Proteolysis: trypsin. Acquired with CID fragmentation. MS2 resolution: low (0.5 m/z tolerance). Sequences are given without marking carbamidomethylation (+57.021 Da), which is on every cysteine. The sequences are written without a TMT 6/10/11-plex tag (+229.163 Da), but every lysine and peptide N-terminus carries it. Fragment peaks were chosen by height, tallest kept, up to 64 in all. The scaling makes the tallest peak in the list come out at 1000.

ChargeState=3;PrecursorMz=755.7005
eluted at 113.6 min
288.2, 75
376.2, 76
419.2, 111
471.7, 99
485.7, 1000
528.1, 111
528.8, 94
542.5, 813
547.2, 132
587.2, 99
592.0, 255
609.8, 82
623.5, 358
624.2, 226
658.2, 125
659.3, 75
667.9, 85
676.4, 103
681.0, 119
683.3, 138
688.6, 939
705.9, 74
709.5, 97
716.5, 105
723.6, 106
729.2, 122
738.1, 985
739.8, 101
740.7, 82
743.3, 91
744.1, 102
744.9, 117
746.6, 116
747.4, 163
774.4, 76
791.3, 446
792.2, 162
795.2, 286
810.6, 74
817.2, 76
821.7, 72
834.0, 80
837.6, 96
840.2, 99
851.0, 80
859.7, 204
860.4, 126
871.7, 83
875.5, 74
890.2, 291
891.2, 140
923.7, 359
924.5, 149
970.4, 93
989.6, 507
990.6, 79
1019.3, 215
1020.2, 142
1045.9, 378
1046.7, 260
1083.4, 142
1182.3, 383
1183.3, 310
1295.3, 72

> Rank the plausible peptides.
GHCVTGEIYEVDEQMLR (confidence 0.99)

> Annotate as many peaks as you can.
288.2  y2
419.2  y3
547.2  y4
676.4  y5
791.3  y6
890.2  y7
1019.3  y8
1182.3  y9
592.0  y9^2
683.3  b4
970.4  b7
485.7  b7^2
1083.4  b8
542.5  b8^2
623.5  b9^2
688.6  b10^2
738.1  b11^2
795.2  b12^2
859.7  b13^2
923.7  b14^2
989.6  b15^2
1045.9  b16^2
658.2  y5-H2O
792.2  y6 isotope
891.2  y7 isotope
1020.2  y8 isotope
1183.3  y9 isotope